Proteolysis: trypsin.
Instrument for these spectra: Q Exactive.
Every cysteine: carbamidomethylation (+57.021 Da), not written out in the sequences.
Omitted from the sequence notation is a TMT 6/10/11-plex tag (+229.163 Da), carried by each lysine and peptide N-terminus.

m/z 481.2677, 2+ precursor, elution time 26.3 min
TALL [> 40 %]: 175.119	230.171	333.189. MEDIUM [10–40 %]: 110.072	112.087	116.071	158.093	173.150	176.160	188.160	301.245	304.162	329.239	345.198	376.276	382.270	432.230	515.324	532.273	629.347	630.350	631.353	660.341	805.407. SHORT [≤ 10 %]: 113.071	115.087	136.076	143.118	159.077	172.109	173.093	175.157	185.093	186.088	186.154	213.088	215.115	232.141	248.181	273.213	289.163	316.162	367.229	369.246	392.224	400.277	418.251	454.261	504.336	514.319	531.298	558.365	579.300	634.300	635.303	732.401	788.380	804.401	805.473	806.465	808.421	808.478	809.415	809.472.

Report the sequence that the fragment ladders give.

Precursor m/z = 481.2677, charge = 2+, neutral mass = 960.521 Da.

y series, read from the C-terminus, starting from water plus a proton (19.018):
y1 175.119: +156.101 = R
y2 232.141: +57.022 = G
y3 333.189: +101.048 = T
Last y ion to MH+: 628.34 = a stretch that the mass alone does not identify

In the b series, reading runs from the N-terminus and begins at a proton (1.007):
b1 329.239: +328.232 = V with the terminal +229.16
b2 400.277: +71.038 = A
b3 514.319: +114.042 = N
b4 629.347: +115.028 = D
Last b -> MH+ - H2O (whole peptide): 314.17 = a stretch that the mass alone does not identify

The matched sequence, VANDTGR, has a theoretical mass of 960.519 Da.

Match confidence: very likely, 95%
Assignments: 112.09 is imm R-NH3 | 158.09 is y1-NH3 | 175.12 is y1 | 215.12 is y2-NH3 | 230.17 is cleaved tag | 232.14 is y2 | 301.25 is a1 | 316.16 is y3-NH3 | 329.24 is b1 | 333.19 is y3 | 382.27 is b2-H2O | 400.28 is b2 | 514.32 is b3 | 629.35 is b4